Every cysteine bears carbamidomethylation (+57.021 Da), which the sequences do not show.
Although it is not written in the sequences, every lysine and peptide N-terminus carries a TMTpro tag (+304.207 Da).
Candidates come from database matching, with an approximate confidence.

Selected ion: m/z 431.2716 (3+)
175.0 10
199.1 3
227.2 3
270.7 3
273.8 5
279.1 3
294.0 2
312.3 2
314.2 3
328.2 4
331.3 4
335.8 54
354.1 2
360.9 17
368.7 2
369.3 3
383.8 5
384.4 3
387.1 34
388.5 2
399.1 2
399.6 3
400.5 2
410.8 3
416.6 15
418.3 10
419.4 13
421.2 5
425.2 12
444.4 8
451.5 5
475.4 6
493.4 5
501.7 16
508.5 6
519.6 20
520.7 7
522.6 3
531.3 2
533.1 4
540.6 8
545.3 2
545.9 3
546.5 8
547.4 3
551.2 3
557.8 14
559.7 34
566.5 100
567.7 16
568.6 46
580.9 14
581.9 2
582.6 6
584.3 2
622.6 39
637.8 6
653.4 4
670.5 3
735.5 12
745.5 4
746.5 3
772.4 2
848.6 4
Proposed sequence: MWLLLRR, 95%
Modified residues: only the fixed ones; Formula: C54[13C]7H103N15[15N]2O11S; Matched intensity: 28%; Bonds covered: 5 of 6; Order taken from the database: M1-W2
Matched peaks:
ion	m/z
y1	175.0
y2	331.3
y3	444.4
y5	670.5
y5 2+	335.8
b2	622.6
b3	735.5
b4	848.6
b4 2+	425.2
b6 2+	559.7

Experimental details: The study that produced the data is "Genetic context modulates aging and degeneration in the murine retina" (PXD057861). Species: Mus musculus. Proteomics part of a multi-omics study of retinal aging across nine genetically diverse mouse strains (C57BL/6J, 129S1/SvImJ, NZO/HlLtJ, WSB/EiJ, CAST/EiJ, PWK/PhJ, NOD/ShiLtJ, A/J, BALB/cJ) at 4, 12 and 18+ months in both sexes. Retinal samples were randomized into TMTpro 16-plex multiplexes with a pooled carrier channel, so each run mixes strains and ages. The digestion used trypsin. MS/MS on Orbitrap Eclipse, fragmentation by CID. Fragment tolerance: 0.5 m/z.